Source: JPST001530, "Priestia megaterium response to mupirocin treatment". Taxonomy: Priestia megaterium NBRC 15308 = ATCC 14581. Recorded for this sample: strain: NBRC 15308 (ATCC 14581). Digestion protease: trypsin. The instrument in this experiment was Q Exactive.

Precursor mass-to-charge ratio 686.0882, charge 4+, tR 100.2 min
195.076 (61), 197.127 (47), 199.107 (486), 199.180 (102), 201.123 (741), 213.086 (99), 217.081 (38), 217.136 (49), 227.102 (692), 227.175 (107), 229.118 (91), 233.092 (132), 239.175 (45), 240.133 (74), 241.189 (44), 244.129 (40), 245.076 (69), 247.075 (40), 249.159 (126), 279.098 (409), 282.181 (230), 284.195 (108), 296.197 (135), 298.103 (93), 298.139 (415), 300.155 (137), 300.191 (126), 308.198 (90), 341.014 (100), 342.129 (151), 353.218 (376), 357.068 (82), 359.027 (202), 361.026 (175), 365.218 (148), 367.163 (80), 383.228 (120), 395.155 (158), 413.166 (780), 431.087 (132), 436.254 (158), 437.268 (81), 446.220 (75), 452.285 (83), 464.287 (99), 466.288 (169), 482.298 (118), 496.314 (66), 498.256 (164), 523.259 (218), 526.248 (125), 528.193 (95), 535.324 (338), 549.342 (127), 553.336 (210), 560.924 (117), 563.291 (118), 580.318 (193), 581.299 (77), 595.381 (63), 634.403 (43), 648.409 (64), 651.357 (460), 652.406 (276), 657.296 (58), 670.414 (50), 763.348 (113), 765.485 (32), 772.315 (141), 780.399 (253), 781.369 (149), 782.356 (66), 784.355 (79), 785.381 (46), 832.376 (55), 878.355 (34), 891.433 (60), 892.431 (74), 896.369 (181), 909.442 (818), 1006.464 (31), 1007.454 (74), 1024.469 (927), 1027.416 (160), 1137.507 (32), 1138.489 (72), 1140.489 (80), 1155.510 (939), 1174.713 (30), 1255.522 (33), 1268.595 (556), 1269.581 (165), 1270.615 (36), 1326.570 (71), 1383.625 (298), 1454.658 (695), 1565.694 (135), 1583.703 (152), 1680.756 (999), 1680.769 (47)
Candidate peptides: {"TVVSLLGLYDPEADLMDEEANYRK": "almost certain, 99%"}
PTMs: none | Explained intensity: 67% | Backbone bonds with an ion: 14 of 23 | Protein's organism: Priestia megaterium | Precursor neutral mass: 2740.324 Da | Order not fixed by the main ion series: T1-V2, S4-G7, L8-D10, N21-K24
Fragment ions: 199.107 (PE-CO internal) | 199.180 (LL-CO internal) | 201.123 (b2) | 213.086 (DP internal) | 217.081 (DE-CO internal) | 227.102 (PE internal) | 227.175 (LL internal) | 229.118 (DL internal) | 245.076 (DE internal) | 247.075 (MD internal) | 279.098 (YD internal) | 282.181 (b3-H2O) | 284.195 (LLG internal) | 298.139 (PEA internal) | 300.155 (ADL internal) | 300.191 (b3) | 342.129 (DPE internal) | 413.166 (DPEA internal) | 446.220 (y7-H2O^2) | 482.298 (b5-H2O) | 526.248 (PEADL internal) | 560.924 (y14^3) | 563.291 (y4-NH3) | 580.318 (y4) | 595.381 (b6-H2O) | 651.357 (y5) | 652.406 (b7-H2O) | 670.414 (b7) | 765.485 (b8-H2O) | 780.399 (y6) | 891.433 (y7-H2O) | 909.442 (y7) | 1006.464 (y8-H2O) | 1024.469 (y8) | 1137.507 (y9-H2O) | 1138.489 (y9-NH3) | 1155.510 (y9) | 1268.595 (y10) | 1383.625 (y11) | 1454.658 (y12) | 1565.694 (y13-H2O) | 1583.703 (y13) | 1680.756 (y14)